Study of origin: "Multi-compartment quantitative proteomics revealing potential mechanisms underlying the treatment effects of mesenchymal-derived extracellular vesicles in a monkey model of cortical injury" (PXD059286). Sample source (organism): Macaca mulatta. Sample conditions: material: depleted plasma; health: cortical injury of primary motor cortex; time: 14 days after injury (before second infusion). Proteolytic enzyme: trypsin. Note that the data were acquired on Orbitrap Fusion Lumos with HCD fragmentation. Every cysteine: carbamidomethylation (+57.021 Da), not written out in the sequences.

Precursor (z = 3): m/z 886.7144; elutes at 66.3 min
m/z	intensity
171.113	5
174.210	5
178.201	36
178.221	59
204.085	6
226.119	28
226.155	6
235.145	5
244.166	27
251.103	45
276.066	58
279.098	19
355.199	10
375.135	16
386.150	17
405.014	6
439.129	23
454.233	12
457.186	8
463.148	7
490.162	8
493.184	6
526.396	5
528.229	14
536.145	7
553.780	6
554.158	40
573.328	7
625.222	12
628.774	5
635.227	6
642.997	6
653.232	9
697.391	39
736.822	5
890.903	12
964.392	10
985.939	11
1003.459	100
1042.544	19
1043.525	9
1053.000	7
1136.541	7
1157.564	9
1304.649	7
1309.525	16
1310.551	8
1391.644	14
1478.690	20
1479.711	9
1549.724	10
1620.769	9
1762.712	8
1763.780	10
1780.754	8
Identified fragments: {"internal PQ": 226.119, "y2-18": 226.155, "y2": 244.166, "a2": 251.103, "internal CD": 276.066, "b2": 279.098, "y3-18": 355.199, "internal CDV": 375.135, "internal PQC": 386.150, "b3": 439.129, "internal PQVE": 454.233, "internal PQCA": 457.186, "internal PQCAA": 528.229, "b4-18": 536.145, "b4": 554.158, "b5": 653.232, "y6": 697.391, "y16^2": 890.903, "y18^2": 1003.459, "y9": 1042.544, "y19^2": 1053.000, "y10": 1157.564, "y11": 1304.649, "y12": 1391.644, "y13": 1478.690, "y14": 1549.724, "y15": 1620.769, "y16-17": 1763.780}
Sequence: DYCDVPQCAASSFDCGKPQVEPK (99%)
Mods: only the fixed ones
Calculated monoisotopic mass: 2657.1196 Da
Precursor mass error: +0.7 ppm
Cleavages seen: 14 of 22
Taxon: Macaca mulatta
Neutral mass: 2657.121 Da
Order not shown by the fragments: D1-Y2, P6-Q7, C15-K17, P18-E21, P22-K23